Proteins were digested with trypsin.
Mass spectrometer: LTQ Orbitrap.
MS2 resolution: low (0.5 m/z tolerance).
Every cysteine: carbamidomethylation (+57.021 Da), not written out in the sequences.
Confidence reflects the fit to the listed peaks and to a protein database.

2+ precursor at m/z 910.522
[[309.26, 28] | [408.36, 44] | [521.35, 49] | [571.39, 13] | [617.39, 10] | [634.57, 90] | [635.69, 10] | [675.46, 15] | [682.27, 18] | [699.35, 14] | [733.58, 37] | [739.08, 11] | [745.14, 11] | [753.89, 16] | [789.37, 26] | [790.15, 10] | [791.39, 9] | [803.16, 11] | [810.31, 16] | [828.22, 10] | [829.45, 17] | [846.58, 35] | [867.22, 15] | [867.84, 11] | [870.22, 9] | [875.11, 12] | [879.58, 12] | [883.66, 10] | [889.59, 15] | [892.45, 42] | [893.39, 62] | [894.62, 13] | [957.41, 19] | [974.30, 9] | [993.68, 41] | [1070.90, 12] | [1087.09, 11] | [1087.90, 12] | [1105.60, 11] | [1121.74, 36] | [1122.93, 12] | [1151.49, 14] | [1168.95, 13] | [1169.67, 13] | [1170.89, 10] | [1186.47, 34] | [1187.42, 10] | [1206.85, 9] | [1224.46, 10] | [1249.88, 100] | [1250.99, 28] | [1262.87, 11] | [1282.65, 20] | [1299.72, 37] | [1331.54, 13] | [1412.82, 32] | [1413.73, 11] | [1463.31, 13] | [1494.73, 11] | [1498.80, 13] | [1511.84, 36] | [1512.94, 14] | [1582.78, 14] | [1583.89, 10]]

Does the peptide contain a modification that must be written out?
Yes. Mods: a heavy SILAC label on R16.

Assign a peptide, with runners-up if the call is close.
IEDNVQQFLVLLVAGR[Label:13C(6)]
How sure: 0.99

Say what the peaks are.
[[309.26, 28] y3 | [408.36, 44] y4 | [521.35, 49] y5 | [571.39, 13] b5 | [617.39, 10] y6-NH3 | [634.57, 90] y6 | [635.69, 10] y6+i | [675.46, 15] ? | [682.27, 18] b6-NH3 | [699.35, 14] b6 | [733.58, 37] y7 | [739.08, 11] ? | [745.14, 11] ? | [753.89, 16] ? | [789.37, 26] ? | [790.15, 10] ? | [791.39, 9] ? | [803.16, 11] ? | [810.31, 16] b7-NH3 | [828.22, 10] ? | [829.45, 17] ? | [846.58, 35] y8 | [867.22, 15] ? | [867.84, 11] ? | [870.22, 9] ? | [875.11, 12] ? | [879.58, 12] ? | [883.66, 10] ? | [889.59, 15] ? | [892.45, 42] ? | [893.39, 62] ? | [894.62, 13] ? | [957.41, 19] b8-NH3 | [974.30, 9] ? | [993.68, 41] y9 | [1070.90, 12] ? | [1087.09, 11] ? | [1087.90, 12] ? | [1105.60, 11] ? | [1121.74, 36] y10 | [1122.93, 12] y10+i | [1151.49, 14] ? | [1168.95, 13] ? | [1169.67, 13] b10-NH3 | [1170.89, 10] ? | [1186.47, 34] ? | [1187.42, 10] ? | [1206.85, 9] ? | [1224.46, 10] ? | [1249.88, 100] y11 | [1250.99, 28] y11+i | [1262.87, 11] ? | [1282.65, 20] b11-NH3 | [1299.72, 37] b11 | [1331.54, 13] ? | [1412.82, 32] b12 | [1413.73, 11] b12+i | [1463.31, 13] ? | [1494.73, 11] ? | [1498.80, 13] ? | [1511.84, 36] b13 | [1512.94, 14] b13+i | [1582.78, 14] b14 | [1583.89, 10] b14+i]

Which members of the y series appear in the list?
y3, y4, y5, y6, y7, y8, y9, y10 and y11.

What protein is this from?
Collagen alpha-3(VI) chain (Col6a3, E9PWQ3), residues 935 to 950.